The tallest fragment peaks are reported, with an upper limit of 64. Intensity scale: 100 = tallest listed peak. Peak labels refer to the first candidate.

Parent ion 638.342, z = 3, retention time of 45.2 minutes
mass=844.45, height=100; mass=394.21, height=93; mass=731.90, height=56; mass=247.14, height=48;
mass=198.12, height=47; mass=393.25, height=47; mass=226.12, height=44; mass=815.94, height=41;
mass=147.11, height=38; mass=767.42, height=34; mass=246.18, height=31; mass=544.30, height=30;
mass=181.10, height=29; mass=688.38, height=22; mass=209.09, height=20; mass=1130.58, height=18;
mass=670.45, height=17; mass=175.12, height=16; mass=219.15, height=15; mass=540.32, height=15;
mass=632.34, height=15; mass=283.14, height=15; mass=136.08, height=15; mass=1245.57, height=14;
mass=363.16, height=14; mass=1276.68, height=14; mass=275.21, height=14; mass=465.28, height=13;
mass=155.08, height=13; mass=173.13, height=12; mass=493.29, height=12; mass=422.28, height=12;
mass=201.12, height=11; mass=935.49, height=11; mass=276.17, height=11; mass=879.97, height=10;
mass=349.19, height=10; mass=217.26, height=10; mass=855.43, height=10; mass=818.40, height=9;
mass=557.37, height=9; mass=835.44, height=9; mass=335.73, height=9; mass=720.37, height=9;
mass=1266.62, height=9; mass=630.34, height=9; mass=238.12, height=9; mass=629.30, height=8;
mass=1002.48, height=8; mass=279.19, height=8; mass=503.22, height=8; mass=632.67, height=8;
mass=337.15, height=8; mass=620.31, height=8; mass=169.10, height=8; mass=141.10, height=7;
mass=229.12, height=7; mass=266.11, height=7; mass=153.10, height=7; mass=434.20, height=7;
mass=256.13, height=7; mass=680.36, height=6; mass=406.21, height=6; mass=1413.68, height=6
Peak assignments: 147.11 -> y1, 275.21 -> y2, 422.28 -> y3, 680.36 -> y5, 1276.68 -> y10, 688.38 -> y11++, 731.90 -> y12++, 767.42 -> y13++, 815.94 -> y14++, 844.45 -> y15++, 879.97 -> y16++, 155.08 -> b1, 226.12 -> b2, 283.14 -> b3, 630.34 -> y10-NH3++, 835.44 -> y15-H2O++, 209.09 -> b2-NH3, 266.11 -> b3-NH3, 363.16 -> b4-NH3, 434.20 -> b5-NH3, 493.29 -> b10-H2O++, 544.30 -> b11-NH3++, 198.12 -> a2, 632.34 -> parent-H2O+++, 632.67 -> parent-NH3+++, 141.10 -> int PA-CO, 169.10 -> int PA, 238.12 -> int PAS-H2O, 256.13 -> int PAS, 276.17 -> int FK
Proposed sequence: (+26.02)-QAGPASVPLRTEEEFKK (confidence 80%)
Precursor neutral mass: 1912.004 Da

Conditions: Species sampled: Mus musculus. Experimental condition: strain: C57BL/6; material: jejunum enterocytes. Peptides were generated by digestion with trypsin. Fragmentation type: HCD.